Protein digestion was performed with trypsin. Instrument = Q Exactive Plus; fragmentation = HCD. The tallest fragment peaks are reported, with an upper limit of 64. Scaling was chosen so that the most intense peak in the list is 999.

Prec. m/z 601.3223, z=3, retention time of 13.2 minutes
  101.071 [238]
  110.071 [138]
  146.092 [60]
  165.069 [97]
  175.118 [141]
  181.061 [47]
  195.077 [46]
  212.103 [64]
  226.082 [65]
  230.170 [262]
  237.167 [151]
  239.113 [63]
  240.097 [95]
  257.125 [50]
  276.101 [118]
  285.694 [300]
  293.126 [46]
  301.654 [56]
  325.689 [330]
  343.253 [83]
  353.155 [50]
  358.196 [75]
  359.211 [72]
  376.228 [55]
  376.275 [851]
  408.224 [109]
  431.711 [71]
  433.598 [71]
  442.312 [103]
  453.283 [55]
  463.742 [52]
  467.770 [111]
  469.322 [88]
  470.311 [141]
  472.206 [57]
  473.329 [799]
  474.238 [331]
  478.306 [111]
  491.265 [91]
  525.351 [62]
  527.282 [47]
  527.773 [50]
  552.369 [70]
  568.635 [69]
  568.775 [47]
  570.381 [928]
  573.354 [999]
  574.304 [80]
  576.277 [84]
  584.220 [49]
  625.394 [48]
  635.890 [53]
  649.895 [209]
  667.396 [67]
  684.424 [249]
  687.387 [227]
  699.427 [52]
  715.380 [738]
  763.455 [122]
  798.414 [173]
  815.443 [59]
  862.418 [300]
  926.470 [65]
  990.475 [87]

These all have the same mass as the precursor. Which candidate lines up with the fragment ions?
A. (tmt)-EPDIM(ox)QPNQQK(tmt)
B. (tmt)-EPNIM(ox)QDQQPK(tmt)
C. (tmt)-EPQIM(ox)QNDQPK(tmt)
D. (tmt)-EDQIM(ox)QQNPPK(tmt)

D fits best.

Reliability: 99%
Matched peaks: Imm-Q at 101.071, internal-NP at 212.103, intact tag at 230.170, y2++ at 237.167, internal-QQ at 257.125, internal-M(ox)Q at 276.101, y3++ at 285.694, b1+ at 359.211, y1+ at 376.275, y2+ at 473.329, b2+ at 474.238, y3-H2O+ at 552.369, y3+ at 570.381, a3+ at 574.304, y4-NH3+ at 667.396, y4+ at 684.424, a4+ at 687.387, b4+ at 715.380, b5-CH4SO+ at 798.414, b5+ at 862.418, b6+ at 990.475